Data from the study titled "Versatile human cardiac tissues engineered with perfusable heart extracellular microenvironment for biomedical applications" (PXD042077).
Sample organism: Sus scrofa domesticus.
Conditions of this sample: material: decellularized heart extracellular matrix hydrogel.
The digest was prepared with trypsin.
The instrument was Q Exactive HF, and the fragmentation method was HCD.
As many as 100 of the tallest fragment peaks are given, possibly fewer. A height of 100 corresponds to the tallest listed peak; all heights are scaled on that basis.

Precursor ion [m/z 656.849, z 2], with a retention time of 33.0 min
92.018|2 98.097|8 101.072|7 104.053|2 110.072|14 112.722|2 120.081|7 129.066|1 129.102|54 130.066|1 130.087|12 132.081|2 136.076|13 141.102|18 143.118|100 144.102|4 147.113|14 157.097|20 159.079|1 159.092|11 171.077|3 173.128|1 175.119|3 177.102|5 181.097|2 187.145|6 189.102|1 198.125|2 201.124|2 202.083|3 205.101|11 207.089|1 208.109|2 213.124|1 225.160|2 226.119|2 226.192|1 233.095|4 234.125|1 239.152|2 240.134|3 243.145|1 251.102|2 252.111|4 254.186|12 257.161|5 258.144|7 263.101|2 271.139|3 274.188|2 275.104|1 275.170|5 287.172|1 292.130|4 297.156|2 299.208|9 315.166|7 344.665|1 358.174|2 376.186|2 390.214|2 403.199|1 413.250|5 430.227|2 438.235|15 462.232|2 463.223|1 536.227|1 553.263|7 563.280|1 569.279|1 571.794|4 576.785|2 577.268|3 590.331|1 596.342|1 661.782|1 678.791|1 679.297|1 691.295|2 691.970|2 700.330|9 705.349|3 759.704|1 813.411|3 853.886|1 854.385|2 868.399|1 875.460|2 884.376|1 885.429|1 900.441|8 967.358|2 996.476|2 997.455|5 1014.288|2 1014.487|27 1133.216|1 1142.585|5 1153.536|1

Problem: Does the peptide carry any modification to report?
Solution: Yes; carbamidomethylation on the N-terminus.

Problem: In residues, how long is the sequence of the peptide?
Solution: 10 amino acid residues.

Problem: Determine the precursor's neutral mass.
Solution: The m/z less the proton mass (1.00728), all multiplied by 2, is 1311.683 Da.

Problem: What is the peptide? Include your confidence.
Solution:
1) (cam)-LKNSLFDYQK - fairly high, 90%

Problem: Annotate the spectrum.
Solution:
143.118: a1+
129.102: y1-H2O+
1014.487: y8+
438.235: y3+
147.113: y1+
136.076: imm Y
130.087: y1-NH3+
299.208: b2+
700.330: y5+
900.441: y7+
101.072: imm Q
553.263: y4+
120.081: imm F
258.144: y2-NH3+
315.166: NSL internal
1142.585: y9+
257.161: y2-H2O+
275.170: y2+
997.455: y8-NH3+
413.250: b3+
571.794: y9++
292.130: YQ internal
813.411: y6+
202.083: NS internal
297.156: NSL-H2O internal
996.476: y8-H2O+
875.460: b7+
201.124: SL internal
376.186: LFD internal
263.101: FD internal
462.232: NSLF internal
173.128: SL-CO internal
243.145: KN internal
596.342: b5-NH3+
563.280: y9-NH3++

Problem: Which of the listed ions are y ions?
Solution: y1, y2, y3, y4, y5, y6, y7, y8 and y9.

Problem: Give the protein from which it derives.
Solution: Fibrinogen alpha chain (A0A8D1JIP8), residues 89 to 98; the same sequence is also encoded elsewhere (other genes: 15).

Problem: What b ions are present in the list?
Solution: b2, b3 and b7.

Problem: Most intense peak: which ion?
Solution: The peak at m/z 143.118 comes from a1+, that is, the first residue (L), charge 1+, minus CO.